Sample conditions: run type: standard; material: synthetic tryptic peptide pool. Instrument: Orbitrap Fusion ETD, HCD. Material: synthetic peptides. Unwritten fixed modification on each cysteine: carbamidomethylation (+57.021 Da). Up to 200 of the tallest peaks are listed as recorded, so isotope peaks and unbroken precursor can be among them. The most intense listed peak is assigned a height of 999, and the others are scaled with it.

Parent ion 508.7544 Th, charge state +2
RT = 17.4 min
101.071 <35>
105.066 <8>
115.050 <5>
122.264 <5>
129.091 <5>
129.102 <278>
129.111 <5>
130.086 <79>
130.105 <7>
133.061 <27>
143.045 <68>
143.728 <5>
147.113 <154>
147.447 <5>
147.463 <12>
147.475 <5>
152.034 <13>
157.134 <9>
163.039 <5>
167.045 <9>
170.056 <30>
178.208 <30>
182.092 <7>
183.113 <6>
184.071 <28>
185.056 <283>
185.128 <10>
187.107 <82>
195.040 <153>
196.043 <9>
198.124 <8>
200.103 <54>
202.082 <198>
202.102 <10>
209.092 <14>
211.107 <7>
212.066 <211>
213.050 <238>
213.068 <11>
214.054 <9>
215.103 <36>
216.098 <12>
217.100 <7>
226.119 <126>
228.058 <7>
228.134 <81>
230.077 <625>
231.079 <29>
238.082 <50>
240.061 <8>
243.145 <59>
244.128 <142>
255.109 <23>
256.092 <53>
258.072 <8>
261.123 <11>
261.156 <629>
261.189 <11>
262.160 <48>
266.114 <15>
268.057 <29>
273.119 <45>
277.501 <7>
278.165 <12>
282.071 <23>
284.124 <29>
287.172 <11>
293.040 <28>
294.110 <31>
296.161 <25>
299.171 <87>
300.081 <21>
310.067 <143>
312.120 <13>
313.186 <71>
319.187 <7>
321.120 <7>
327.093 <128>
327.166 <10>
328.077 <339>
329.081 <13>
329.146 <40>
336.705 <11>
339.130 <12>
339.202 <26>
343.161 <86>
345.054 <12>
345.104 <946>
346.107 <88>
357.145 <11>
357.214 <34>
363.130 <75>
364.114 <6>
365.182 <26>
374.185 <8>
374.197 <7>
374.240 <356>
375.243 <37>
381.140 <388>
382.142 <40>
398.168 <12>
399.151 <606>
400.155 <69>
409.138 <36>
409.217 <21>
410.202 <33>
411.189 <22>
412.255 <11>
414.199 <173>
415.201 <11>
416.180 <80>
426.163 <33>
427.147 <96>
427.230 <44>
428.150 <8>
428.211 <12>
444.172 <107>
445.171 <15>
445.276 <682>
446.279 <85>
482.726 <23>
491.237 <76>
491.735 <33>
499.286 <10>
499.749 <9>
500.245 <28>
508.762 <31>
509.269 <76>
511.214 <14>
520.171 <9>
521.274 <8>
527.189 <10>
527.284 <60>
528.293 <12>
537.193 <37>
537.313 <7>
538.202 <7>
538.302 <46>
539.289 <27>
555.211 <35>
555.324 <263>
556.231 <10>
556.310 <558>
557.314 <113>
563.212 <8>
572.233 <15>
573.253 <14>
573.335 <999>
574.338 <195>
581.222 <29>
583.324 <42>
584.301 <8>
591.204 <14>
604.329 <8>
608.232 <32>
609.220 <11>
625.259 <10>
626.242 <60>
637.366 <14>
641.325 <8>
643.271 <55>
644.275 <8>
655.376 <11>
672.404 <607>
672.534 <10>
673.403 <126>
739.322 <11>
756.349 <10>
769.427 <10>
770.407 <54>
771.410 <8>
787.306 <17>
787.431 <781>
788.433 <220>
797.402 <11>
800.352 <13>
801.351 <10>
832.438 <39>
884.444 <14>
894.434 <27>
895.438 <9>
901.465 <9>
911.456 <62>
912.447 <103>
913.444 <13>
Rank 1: DNDVQALNK
How sure: 99%
Formula: C41H69N13O17
Calculated mass: 1015.4934 Da
Precursor mass error: +0.8 ppm
Explained intensity: 71%
Cleavages seen: 8 of 8
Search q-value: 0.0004
Order not fixed by the main ion series: none
Peak annotations: y5 (573.34), b3 (345.10), y7 (787.43), y4 (445.28), y2 (261.16), b2 (230.08), y6 (672.40), y5-NH3 (556.31), y3 (374.24), b3-NH3 (328.08), y1-H2O (129.10), b2-NH3 (213.05), y7 13C (788.43), b2-H2O (212.07), a2 (202.08), y5 13C (574.34), int(DVQA) (414.20), y1 (147.11), y2-NH3 (244.13), b3-H2O (327.09), y6 13C (673.40), y5-NH3 13C (557.31), b4 (444.17), b4-NH3 (427.15), b3 13C (346.11), int(VQA) (299.17), int(DVQ) (343.16), y4 13C (446.28), int(DV-CO) (187.11), int(VQ) (228.13), a4 (416.18), y1-NH3 (130.09), int(QAL) (313.19), b6-NH3 (626.24), y2-H2O (243.15), b6 (643.27), int(QA) (200.10), y7-NH3 (770.41), y2 13C (262.16), int(QALN) (427.23), int(NDV) (329.15), y3 13C (375.24), int(DV) (215.10), Q immonium (101.07), y3-NH3 (357.21), b4-H2O (426.16), b2 13C (231.08), p-NH3++ (500.25), b4 13C (445.17), b5 (572.23), y8-NH3 (884.44), b3-NH3 13C (329.08), y6-NH3 (655.38), y6++ (336.71), b7-NH3 (739.32), int(DVQA) 13C (415.20), int(VQAL) (412.26), b2-H2O 13C (213.07), y5++ (287.17), b6-H2O (625.26), b7 (756.35), y7-H2O (769.43), int(AL) (185.13), y8 (901.47), int(AL-CO) (157.13), b2-NH3 13C (214.05), p-H2O++ (499.75), b4-NH3 13C (428.15), b6 13C (644.28), y7-NH3 13C (771.41), y1-H2O 13C (130.11)